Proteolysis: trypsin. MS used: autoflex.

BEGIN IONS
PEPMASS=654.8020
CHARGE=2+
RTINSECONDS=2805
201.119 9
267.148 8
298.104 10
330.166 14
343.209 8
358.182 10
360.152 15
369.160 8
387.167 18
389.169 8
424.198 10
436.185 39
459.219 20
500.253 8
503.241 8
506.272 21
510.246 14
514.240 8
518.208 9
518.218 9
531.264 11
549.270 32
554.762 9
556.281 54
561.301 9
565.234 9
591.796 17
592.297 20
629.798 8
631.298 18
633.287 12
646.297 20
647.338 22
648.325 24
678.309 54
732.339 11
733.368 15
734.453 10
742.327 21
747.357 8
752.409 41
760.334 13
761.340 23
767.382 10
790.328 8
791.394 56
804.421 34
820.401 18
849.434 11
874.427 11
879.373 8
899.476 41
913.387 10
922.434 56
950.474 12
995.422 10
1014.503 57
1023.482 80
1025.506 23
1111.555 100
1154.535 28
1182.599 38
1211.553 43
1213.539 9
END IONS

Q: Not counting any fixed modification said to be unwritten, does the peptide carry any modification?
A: Yes. On the peptide: carbamidomethylation on C9.

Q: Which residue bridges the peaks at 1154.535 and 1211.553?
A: Gap: 57.018 | Match: glycine (G) | Residue mass: 57.021

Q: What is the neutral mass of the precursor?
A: Take the m/z, subtract 1.00728, multiply what remains by 2, and you get 1307.589 Da.

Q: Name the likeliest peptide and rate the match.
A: PGMTMIEIC[+57.0215]EK (99%)

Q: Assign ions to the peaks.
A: y3 = 436.185; y4 = 549.270; y5 = 678.309; y6 = 791.394; y7 = 922.434; y8 = 1023.482; y9 = 1154.535; y10 = 1211.553; b4 = 387.167; b5 = 518.208; b6 = 631.298; b7 = 760.334; y4-H2O = 531.264; y8-H2O++ = 503.241; b4-H2O = 369.160; b7-H2O = 742.327; a7 = 732.339; precursor-NH3++ = 646.297